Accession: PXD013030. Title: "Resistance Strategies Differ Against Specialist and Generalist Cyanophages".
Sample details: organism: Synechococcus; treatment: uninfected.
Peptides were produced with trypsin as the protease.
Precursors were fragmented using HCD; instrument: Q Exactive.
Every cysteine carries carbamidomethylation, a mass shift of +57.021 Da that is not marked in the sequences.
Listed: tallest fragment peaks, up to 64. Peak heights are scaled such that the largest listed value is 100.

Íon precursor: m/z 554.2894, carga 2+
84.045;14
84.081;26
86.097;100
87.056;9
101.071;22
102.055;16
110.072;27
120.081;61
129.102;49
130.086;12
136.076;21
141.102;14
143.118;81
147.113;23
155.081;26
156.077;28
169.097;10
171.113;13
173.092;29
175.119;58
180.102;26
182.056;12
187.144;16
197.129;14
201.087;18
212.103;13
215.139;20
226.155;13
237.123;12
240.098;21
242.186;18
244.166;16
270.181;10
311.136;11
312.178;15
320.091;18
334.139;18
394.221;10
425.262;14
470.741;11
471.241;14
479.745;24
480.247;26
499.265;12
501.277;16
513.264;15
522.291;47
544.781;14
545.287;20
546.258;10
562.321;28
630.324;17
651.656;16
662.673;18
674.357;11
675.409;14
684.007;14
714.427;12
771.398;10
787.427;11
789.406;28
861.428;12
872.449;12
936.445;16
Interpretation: N[Deamidated]GM[Oxidation]LLHIHR, probability 80%
Precursor neutral mass: 1106.564 Da
Fragment annotation: [(86.097, "imm L/I"), (110.072, "imm H"), (175.119, "y1"), (312.178, "y2"), (320.091, "b3"), (425.262, "y3"), (522.291, "prec-CH4SO++"), (545.287, "prec-H2O++"), (546.258, "b5"), (562.321, "y4"), (675.409, "y5")]